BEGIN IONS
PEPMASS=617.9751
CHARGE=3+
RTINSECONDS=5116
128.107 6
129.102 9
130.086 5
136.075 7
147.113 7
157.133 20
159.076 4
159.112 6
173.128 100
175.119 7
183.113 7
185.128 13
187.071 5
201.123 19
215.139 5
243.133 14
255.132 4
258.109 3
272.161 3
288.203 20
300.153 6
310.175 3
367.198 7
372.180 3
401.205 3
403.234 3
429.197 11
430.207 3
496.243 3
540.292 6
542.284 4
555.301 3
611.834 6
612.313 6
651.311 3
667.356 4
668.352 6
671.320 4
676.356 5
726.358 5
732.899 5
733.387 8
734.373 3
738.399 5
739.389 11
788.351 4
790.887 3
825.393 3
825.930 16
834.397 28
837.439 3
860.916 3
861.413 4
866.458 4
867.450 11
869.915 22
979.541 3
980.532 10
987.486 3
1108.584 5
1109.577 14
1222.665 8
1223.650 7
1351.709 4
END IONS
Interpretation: LASELDHVQEVLEGYK + a sodium ion in place of a proton (+21.982 Da) (site open) (confidence 90%)
Precursor neutral mass: 1850.903 Da
Peaks accounted for: y_1 at 147.113, y_2 at 310.175, y_3 at 367.198, y_4 at 496.243, y_7 2+ at 430.207, y_8 at 987.486, y_10 2+ at 612.313, y_12 2+ at 726.358, y_13 2+ at 790.887, y_14 2+ at 834.397, y_15 2+ at 869.915, b_2 at 185.128, b_3 at 272.161, b_4 at 401.205, y_1-H2O at 129.102, y_1-NH3 at 130.086, y_14-H2O 2+ at 825.393, y_15-H2O 2+ at 860.916, y_15-NH3 2+ at 861.413, b_13-H2O 2+ at 734.373, a_2 at 157.133, internal LEG at 300.153, imm Y at 136.075

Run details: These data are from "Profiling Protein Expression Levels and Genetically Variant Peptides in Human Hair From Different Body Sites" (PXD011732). The sample was sourced from Homo sapiens. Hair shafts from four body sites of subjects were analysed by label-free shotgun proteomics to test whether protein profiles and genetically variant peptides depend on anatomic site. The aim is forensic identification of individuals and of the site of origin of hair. Proteolysis was carried out with trypsin. Mass spectrometer Q Exactive, fragmentation HCD.